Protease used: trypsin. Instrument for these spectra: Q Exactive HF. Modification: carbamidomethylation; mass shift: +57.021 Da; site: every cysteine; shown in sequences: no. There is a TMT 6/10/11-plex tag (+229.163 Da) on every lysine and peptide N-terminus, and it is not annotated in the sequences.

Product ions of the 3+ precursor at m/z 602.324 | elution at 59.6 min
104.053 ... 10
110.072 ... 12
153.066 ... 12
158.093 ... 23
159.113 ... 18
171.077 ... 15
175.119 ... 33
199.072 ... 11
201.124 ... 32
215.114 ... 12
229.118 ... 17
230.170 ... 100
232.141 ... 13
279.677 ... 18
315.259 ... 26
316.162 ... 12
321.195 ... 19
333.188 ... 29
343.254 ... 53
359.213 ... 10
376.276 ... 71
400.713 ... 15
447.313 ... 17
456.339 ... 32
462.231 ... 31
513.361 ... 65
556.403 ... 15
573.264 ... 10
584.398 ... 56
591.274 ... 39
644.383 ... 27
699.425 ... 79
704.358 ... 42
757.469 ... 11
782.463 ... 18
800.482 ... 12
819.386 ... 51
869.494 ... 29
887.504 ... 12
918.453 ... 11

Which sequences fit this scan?
ILGADTSVDLEETGR, firm

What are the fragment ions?
y1 (175.119); y2 (232.141); y3 (333.188); y4 (462.231); y5 (591.274); y6 (704.358); y7 (819.386); y8 (918.453); b1 (343.254); b2 (456.339); b3 (513.361); b4 (584.398); b5 (699.425); b7 (887.504); y1-NH3 (158.093); y2-NH3 (215.114); y3-NH3 (316.162); y5-H2O (573.264); b6-H2O (782.463); b7-H2O (869.494); a1 (315.259); a4 (556.403); int DL-CO (201.124); int DL (229.118); cleaved tag (230.170)